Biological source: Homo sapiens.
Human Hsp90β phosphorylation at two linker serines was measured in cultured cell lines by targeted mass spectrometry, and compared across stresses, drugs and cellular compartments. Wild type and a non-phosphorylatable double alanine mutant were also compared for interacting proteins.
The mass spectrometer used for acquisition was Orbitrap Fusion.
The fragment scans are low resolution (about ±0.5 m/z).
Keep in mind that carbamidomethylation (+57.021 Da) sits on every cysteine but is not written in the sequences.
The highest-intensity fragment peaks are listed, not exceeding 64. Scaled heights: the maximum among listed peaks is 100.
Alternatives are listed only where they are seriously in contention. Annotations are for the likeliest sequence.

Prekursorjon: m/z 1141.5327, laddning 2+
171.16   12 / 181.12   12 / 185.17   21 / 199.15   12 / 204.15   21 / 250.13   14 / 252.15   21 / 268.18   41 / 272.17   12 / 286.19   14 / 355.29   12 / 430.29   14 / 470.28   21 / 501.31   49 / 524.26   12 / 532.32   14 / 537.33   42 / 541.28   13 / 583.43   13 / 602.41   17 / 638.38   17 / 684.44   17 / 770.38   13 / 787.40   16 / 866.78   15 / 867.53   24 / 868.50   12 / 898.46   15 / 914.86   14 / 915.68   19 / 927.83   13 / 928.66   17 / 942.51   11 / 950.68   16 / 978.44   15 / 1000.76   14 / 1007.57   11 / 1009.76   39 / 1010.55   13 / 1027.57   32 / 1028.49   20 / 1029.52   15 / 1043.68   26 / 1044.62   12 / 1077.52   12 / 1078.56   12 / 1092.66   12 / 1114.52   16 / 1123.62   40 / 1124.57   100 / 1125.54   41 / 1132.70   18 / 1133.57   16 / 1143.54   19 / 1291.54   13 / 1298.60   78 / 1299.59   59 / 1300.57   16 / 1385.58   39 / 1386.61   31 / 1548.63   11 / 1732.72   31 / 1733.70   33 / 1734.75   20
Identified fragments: y2 (252.15), b5-18 (532.32), y5 (537.33), y6 (638.38), y13-18^2 (684.44), y19^2 (1009.76), y9 (1027.57), y9 isotope (1028.49), y10 (1114.52), prec-18^2 (1132.70), y12 (1298.60), y12 isotope (1299.59), y13 (1385.58), y13 isotope (1386.61), y14 (1548.63), y16 (1732.72), y16 isotope (1733.70)
Call: YTPTSPSYSPSSPEYTPTSPK(+8.01) [0.99]
PTMs: a heavy SILAC label on K21 | Calculated mass: 2281.0518 Da | Error: -0.4 ppm | Intensity explained: 37% | Organism: Homo sapiens | Measured neutral mass: 2281.051 Da